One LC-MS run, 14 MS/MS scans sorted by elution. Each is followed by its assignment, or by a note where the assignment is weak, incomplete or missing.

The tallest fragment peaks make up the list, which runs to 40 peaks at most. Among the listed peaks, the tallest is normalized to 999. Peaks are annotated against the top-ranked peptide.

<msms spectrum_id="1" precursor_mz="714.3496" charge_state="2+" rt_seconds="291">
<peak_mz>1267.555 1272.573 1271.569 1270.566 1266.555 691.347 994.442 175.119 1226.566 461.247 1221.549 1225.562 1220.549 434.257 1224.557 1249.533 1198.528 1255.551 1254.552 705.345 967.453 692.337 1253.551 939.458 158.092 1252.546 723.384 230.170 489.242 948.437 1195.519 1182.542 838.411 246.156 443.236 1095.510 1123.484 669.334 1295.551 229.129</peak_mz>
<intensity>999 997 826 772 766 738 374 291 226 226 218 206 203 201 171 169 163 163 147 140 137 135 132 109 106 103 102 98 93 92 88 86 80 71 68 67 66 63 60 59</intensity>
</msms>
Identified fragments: y1 +R at 175.119; y2 +A at 246.156; y4 +QS at 461.247; y9 at 994.442; b1 +(+304.21)-E at 434.257; b4 +STT at 723.384; b5 +S(+27.99) at 838.411; b6 +E at 967.453; b7 +Q at 1095.510; b8 +S at 1182.542; y1-NH3 at 158.092; y2-NH3 at 229.129; y4-H2O at 443.236; a6 at 939.458; precursor-H2O++ at 705.345
Leading candidate: (+304.21)-ESTTS(+27.99)EQSAR
Probability: 80%
Other possibilities: n/a

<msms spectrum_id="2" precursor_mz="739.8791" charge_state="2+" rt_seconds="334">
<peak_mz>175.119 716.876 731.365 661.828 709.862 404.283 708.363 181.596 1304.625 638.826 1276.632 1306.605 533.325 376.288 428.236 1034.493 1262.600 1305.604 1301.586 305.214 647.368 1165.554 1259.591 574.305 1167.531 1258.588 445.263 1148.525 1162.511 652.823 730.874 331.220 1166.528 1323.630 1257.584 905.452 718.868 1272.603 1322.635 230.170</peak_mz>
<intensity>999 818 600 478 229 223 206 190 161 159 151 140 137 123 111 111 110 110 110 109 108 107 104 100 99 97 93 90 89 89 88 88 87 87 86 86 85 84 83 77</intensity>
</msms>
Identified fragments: y1 +R at 175.119; y2 +R at 331.220; y3 +N at 445.263; y4 +E at 574.305; b1 +(+304.21)-V at 404.283; b2 +E at 533.325; b3 +N at 647.368; b5 +T(+27.99)E at 905.452; b6 +E at 1034.493; b8++ +NR at 652.823; y3-NH3 at 428.236; a1 at 376.288; precursor-H2O++ at 730.874; precursor-NH3++ at 731.365; tag ion at 305.214
Leading candidate: (+304.21)-VENT(+27.99)EENRR
Probability: 90%
Other possibilities: n/a
Matched intensity: 43%
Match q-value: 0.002

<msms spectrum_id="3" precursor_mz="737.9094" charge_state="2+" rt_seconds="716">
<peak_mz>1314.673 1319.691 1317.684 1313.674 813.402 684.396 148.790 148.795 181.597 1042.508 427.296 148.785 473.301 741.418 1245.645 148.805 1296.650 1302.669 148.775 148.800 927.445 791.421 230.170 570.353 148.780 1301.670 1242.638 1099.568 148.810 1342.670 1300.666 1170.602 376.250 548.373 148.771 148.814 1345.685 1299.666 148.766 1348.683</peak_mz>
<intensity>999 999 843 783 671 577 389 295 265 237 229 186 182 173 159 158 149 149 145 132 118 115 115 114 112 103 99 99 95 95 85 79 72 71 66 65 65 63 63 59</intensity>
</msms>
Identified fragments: y2 +PK(+304.21) at 548.373; y7 at 1099.568; b1 +(+304.21)-A at 376.250; b5 at 813.402; b6 +N at 927.445
Leading candidate: (+304.21)-ATAQDNPK(+304.21), carrying a sodium ion in place of a proton (+21.982 Da) at an undetermined site
Probability: 40%
Other possibilities: n/a

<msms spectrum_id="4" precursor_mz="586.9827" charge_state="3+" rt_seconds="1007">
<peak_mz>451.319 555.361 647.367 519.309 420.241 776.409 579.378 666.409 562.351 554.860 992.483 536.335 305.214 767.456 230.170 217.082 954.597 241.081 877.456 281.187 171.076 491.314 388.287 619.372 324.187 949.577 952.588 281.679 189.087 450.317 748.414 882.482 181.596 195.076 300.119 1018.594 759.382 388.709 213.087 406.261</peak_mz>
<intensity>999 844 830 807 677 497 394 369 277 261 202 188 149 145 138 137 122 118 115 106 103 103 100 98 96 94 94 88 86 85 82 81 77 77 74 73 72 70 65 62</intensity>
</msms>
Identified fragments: y1 +K(+304.21) at 451.319; y2 +Q at 579.378; y3 +S at 666.409; y4 +T at 767.456; y5 +D at 882.482; b1 +(+304.21)-D at 420.241; b2 +V at 519.309; b3 +Q at 647.367; b4 +E at 776.409; b5 +T at 877.456; b6 +D at 992.483; y2-NH3 at 562.351; y2-NH3++ at 281.679; b4-NH3 at 759.382; a2 at 491.314; a3 at 619.372; a4 at 748.414; int TS-H2O at 171.076; int TS at 189.087; int TD at 217.082; tag ion at 305.214
Leading candidate: (+304.21)-DVQETDTSQK(+304.21)
Probability: 99%
Other possibilities: n/a
Matched intensity: 70%
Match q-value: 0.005
Peptide ends: one end was not made by the enzyme

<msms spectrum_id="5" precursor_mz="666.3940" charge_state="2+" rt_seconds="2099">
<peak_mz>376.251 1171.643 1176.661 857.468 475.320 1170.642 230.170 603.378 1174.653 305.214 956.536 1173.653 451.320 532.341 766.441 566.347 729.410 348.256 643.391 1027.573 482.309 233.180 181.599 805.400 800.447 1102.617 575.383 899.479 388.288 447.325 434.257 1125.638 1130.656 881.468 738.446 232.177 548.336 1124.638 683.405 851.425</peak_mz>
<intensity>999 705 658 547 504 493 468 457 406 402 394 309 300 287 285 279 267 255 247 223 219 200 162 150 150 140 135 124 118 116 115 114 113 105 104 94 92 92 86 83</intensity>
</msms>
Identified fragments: y1 +K(+304.21) at 451.320; y2 +S(+27.99) at 566.347; y3 +Y at 729.410; y4 +A at 800.447; y5 +G at 857.468; y6 +V at 956.536; b1 +(+304.21)-A at 376.251; b2 +V at 475.320; b3 +G at 532.341; b4 +A at 603.378; b5 +Y at 766.441; b6 +S(+27.99) at 881.468; y2-H2O at 548.336; a1 at 348.256; a2 at 447.325; a4 at 575.383; a5 at 738.446; tag ion at 305.214
Leading candidate: (+304.21)-AVGAYS(+27.99)K(+304.21)
Probability: 90%
Other possibilities: n/a
Matched intensity: 52%
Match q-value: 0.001

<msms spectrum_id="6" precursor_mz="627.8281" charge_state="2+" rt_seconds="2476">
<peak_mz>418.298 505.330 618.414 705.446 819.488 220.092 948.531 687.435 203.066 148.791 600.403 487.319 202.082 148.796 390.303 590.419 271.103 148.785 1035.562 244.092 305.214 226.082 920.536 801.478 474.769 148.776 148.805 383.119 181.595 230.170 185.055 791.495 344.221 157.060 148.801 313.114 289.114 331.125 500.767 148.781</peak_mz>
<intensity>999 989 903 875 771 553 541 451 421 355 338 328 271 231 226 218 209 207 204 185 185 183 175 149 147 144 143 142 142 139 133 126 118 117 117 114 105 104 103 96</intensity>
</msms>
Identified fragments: y2 +SN at 220.092; b1 +(+304.21)-I at 418.298; b2 +S at 505.330; b3 +L at 618.414; b4 +S at 705.446; b5 +N at 819.488; b6 +E at 948.531; b7 +S at 1035.562; y2-H2O at 202.082; y2-NH3 at 203.066; y3-H2O at 289.114; b2-H2O at 487.319; b3-H2O at 600.403; b4-H2O at 687.435; b5-H2O at 801.478; a1 at 390.303; a3 at 590.419; a5 at 791.495; a6 at 920.536; int NE-H2O at 226.082; int NE at 244.092; int SNE-H2O at 313.114; int SNE at 331.125; tag ion at 305.214
Leading candidate: (+304.21)-ISLSNESSN
Probability: 99%
Other possibilities: n/a
Matched intensity: 79%
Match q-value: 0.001
Peptide ends: one end was not made by the enzyme

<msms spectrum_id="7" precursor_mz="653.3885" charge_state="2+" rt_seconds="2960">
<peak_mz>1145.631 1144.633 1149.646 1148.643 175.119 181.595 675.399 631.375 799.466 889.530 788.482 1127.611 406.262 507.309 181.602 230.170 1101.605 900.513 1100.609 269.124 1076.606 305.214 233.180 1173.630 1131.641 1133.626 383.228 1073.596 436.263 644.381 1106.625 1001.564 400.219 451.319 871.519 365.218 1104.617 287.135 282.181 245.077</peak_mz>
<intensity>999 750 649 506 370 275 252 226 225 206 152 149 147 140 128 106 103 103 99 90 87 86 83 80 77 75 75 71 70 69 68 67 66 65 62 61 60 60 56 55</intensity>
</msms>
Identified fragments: y1 +R at 175.119; y5 at 631.375; y7 +PA at 799.466; y8 +T at 900.513; b1 +(+304.21)-T at 406.262; b2 +T at 507.309; b4 +PA at 675.399; b5 +L at 788.482; b6 +T at 889.530; y2-NH3 at 287.135; y3-NH3 at 400.219; b6-H2O at 871.519; precursor-H2O++ at 644.381; int PAL at 282.181; int TPAL at 383.228; tag ion at 305.214
Leading candidate: (+304.21)-TTPALTIER
Probability: 99%
Other possibilities: n/a
Matched intensity: 32%
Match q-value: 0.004
Peptide ends: one end was not made by the enzyme

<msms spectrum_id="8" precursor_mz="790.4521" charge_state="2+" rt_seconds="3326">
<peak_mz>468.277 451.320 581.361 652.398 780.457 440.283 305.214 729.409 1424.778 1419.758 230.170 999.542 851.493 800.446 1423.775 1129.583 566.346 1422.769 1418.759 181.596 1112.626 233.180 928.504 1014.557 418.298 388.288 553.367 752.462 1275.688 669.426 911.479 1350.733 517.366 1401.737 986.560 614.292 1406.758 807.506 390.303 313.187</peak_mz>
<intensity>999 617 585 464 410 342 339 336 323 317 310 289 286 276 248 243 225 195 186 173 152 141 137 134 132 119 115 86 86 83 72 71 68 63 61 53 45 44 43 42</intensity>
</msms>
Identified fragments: y1 +K(+304.21) at 451.320; y2 +D at 566.346; y3 +Y at 729.409; y4 +A at 800.446; y5 +Q at 928.504; y6 +A at 999.542; y7 +I at 1112.626; b1 +(+304.21)-Y at 468.277; b2 +I at 581.361; b3 +A at 652.398; b4 +Q at 780.457; b5 +A at 851.493; b6 +Y at 1014.557; b7 +D at 1129.583; y5-NH3 at 911.479; a1 at 440.283; a2 at 553.367; a4 at 752.462; a6 at 986.560; int IAQ at 313.187; tag ion at 305.214
Leading candidate: (+304.21)-YIAQAYDK(+304.21)
Probability: 99%
Other possibilities: n/a
Matched intensity: 70%
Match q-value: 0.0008

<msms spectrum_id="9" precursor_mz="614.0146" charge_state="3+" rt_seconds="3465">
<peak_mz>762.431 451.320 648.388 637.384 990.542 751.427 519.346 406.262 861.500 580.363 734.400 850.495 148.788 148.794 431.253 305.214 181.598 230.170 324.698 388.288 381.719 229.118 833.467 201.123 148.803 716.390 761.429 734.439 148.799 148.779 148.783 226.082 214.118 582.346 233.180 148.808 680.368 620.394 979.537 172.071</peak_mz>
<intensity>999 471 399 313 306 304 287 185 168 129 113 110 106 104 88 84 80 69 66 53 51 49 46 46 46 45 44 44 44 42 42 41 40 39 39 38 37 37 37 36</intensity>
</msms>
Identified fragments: y1 +K(+304.21) at 451.320; y2 +E at 580.363; y3 +G at 637.384; y4 +N at 751.427; y5 +V at 850.495; y6 +E at 979.537; b1 +(+304.21)-T at 406.262; b2 +L at 519.346; b3 +E at 648.388; b4 +N at 762.431; b5 +V at 861.500; b6 +E at 990.542; y4-NH3 at 734.400; y5-NH3 at 833.467; a3 at 620.394; a4 at 734.439; int NG at 172.071; int VE-CO at 201.123; int NV at 214.118; int VE at 229.118; tag ion at 305.214
Leading candidate: (+304.21)-TLENVEVNGEK(+304.21)
Probability: 99%
Other possibilities: n/a
Matched intensity: 80%
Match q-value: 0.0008

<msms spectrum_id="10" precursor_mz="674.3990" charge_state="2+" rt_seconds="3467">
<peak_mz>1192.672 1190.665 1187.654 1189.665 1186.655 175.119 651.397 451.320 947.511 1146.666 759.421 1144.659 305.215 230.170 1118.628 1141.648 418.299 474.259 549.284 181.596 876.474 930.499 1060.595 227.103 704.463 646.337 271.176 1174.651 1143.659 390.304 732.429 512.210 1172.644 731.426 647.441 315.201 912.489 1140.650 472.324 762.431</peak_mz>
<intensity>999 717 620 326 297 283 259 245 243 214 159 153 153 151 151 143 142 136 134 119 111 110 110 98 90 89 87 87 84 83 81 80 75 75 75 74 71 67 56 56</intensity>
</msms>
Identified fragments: y1 +R at 175.119; y4 +AIL at 472.324; y8 at 930.499; b1 +(+304.21)-I at 418.299; b4 +TQS(+27.99) at 762.431; b5 +N at 876.474; b6 +A at 947.511; b7 +I at 1060.595; y2-NH3 at 271.176; y8-H2O at 912.489; a1 at 390.304; tag ion at 305.215
Leading candidate: (+304.21)-ITQS(+27.99)NAILR
Probability: 50%
Other possibilities: (+304.21)-IT(+27.99)QSNAILR (40%)

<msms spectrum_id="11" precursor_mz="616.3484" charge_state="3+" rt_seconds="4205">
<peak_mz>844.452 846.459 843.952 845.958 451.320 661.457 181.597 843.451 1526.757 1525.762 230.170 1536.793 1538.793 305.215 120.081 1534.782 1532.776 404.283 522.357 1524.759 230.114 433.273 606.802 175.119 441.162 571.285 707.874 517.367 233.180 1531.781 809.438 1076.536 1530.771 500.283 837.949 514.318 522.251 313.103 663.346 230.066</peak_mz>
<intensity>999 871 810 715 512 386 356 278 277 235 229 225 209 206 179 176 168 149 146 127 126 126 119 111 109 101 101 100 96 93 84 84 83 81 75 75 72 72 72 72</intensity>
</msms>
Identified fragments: y1 +K(+304.21) at 451.320; y2 +A at 522.357; y11++ at 707.874; b1 +(+304.21)-Q at 433.273; y10-H2O++ at 663.346; tag ion at 305.215
Leading candidate: (+304.21)-QAMGEQAVALAK(+304.21), carrying a sodium ion in place of a proton (+21.982 Da) at an undetermined site
Probability: 40%
Other possibilities: n/a

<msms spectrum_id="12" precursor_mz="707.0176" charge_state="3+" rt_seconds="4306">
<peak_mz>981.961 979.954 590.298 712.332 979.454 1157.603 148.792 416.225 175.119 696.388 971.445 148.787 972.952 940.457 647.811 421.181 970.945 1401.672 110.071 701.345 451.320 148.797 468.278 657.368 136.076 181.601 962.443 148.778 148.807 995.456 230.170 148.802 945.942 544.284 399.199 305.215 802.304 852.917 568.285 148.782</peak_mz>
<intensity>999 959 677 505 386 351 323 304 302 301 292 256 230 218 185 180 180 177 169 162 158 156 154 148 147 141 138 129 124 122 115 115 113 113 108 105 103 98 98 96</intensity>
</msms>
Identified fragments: y1 +R at 175.119; y4 +PSG at 416.225; y5 +Q at 544.284; y6 +L at 657.368; y10 at 1157.603; y11++ +D(+21.98) at 647.811; y12++ +E at 712.332; b1 +(+304.21)-Y at 468.278; b3 +LD at 696.388; b5 +ED(+21.98) at 962.443; y4-NH3 at 399.199; y8-NH3 at 940.457; precursor-NH3+++ at 701.345; immonium H at 110.071; immonium Y at 136.076; tag ion at 305.215
Leading candidate: (+304.21)-YLDEDTVYHLQPSGR with a sodium ion in place of a proton (+21.982 Da); the site is not settled
Probability: 90%
Other possibilities: n/a

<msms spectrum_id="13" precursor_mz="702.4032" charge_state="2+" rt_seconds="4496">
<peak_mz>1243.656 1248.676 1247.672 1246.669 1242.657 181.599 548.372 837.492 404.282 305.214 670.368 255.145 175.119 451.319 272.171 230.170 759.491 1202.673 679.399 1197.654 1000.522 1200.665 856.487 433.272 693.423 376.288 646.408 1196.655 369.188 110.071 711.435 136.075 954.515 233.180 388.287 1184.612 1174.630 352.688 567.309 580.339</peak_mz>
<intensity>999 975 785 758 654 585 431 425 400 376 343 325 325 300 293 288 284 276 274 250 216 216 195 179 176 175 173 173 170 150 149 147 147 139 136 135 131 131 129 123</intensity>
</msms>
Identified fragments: y1 +R at 175.119; y2 +P at 272.171; y8 at 1000.522; b1 +(+304.21)-V at 404.282; b3 +IT(+27.99) at 646.408; b4 +I at 759.491; y2-NH3 at 255.145; y3-NH3 at 369.188; a1 at 376.288; tag ion at 305.214
Leading candidate: (+304.21)-VIT(+27.99)IMQNPR
Probability: 90%
Other possibilities: n/a
Matched intensity: 22%
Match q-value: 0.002

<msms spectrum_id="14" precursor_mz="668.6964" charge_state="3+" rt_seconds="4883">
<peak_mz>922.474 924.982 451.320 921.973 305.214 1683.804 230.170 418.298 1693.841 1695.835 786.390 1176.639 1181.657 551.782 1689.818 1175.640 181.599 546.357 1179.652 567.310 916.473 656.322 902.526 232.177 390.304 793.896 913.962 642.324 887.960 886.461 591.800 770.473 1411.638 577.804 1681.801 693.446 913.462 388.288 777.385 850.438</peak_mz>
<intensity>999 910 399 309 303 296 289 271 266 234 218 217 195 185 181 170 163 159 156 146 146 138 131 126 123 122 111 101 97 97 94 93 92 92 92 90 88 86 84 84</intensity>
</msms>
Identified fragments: y1 +K(+304.21) at 451.320; y3 +LE at 693.446; y6++ +EE(+21.98)E at 551.782; y10++ at 793.896; b1 +(+304.21)-I at 418.298; b2 +Q at 546.357; b5 +LQD at 902.526; b4-NH3 at 770.473; a1 at 390.304; tag ion at 305.214
Leading candidate: (+304.21)-IQLQDEEELEK(+304.21) with a sodium ion in place of a proton (+21.982 Da) (unlocalised)
Probability: 90%
Other possibilities: n/a

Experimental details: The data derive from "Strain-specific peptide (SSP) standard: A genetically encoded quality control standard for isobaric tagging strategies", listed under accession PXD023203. The sample comes from Mus musculus. Sample conditions: material: liver; mixed channels: liver from 8 mouse strains (129S1/SvImJ, A/J, C57BL/6J, CAST/EiJ, NOD/ShiLtJ, NZO/HlLtJ, PWK/PhJ, WSB/EiJ). The digesting enzyme was trypsin. The spectra come from Orbitrap Eclipse, and fragmentation was by HCD.